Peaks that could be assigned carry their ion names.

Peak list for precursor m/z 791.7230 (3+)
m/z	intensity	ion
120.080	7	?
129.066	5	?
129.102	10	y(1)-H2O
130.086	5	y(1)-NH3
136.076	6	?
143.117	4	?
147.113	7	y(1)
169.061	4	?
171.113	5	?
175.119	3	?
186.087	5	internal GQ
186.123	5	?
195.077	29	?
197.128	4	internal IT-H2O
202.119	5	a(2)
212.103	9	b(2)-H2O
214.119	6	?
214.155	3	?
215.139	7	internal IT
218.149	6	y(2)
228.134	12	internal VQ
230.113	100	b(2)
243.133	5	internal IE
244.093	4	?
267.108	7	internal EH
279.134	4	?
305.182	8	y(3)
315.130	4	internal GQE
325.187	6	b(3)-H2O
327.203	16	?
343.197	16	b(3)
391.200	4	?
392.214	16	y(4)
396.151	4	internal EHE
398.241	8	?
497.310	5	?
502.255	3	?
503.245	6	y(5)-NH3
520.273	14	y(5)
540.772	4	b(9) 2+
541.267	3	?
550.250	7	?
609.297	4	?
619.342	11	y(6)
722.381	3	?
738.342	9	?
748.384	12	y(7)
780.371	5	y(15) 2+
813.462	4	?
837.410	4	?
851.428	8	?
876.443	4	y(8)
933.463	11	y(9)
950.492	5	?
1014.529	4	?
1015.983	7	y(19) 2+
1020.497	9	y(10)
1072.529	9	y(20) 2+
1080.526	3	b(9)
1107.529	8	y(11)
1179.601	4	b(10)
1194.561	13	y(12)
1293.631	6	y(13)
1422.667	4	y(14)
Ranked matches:
1. TQITQIEHEVSSSGQEVQSSAK, secure, 99%
Precursor error: +0.7 ppm
Intensity explained: 68%
Cleavages seen: 17 of 21
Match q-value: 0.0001
Protein: Keratin, type I cytoskeletal 9 (KRT9, P35527)
Protein positions: 347-368
Precursor neutral mass: 2372.147 Da

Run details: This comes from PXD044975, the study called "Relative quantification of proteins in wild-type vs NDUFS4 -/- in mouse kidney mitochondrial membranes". Sample source (organism): Mus musculus. Kidney mitochondrial membranes (20 µg) digested with trypsin in 0.5% deoxycholate for 48 h; deoxycholate removed by ethyl acetate extraction; nano C18 reverse-phase LC, 84 min gradient; Q Exactive Plus, HCD top-10 DDA, label-free. Sample conditions: material: kidney mitochondrial membranes; genotype: Ndufs4 knockout (-/-); health: Leigh syndrome model; time: age 4-5 weeks. Protease for the digest: trypsin. The spectra were recorded with HCD fragmentation.